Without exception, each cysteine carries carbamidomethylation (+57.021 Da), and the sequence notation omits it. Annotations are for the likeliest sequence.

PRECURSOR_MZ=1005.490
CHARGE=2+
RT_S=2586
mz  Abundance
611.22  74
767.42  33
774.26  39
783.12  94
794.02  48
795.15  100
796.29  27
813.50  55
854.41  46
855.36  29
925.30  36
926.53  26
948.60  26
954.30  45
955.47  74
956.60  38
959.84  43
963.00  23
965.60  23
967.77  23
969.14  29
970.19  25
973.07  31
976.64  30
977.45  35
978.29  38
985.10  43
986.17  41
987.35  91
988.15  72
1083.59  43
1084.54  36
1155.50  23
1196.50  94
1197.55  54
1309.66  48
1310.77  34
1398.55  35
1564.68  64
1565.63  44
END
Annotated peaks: 611.22 -> y(5)+, 767.42 -> y(7)+ +GV, 854.41 -> y(8)+ +S, 955.47 -> y(9)+ +T, 1083.59 -> y(10)+ +Q, 1196.50 -> y(11)+ +L, 1309.66 -> y(12)+ +I, 1564.68 -> y(15)+ +PSA, 783.12 -> y(15)++, 813.50 -> b(8)+, 1155.50 -> b(11)+ +LQT, 1398.55 -> b(14)+ +SGV, 855.36 -> y(8)+ isotope, 956.60 -> y(9)+ isotope, 1084.54 -> y(10)+ isotope, 1197.55 -> y(11)+ isotope, 1310.77 -> y(12)+ isotope, 1565.63 -> y(15)+ isotope
Candidate: ESDLPSAILQTSGVSEFTK picked at isotope +1 85%; something else 15%
Intensity explained: 51%; Source protein: Cell division cycle 5-like protein (CDC5L, Q99459); Position in protein: 272-290; Observed mass: 2008.965 Da (M+1 peak); Order not shown by the fragments: E1-L4, P5-A7, G13-V14, S15-K19

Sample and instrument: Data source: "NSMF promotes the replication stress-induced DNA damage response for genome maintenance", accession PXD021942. The sample was prepared from Homo sapiens. Sample details: strain: HEK293T; material: cell lysate; extract: FLAG-M2 immunoprecipitation, in-gel digest. Digestion of the proteins employed trypsin. Fragmentation was carried out by CID, with Orbitrap Fusion Lumos as the instrument. Low-resolution MS/MS; allow 0.5 m/z on fragment masses.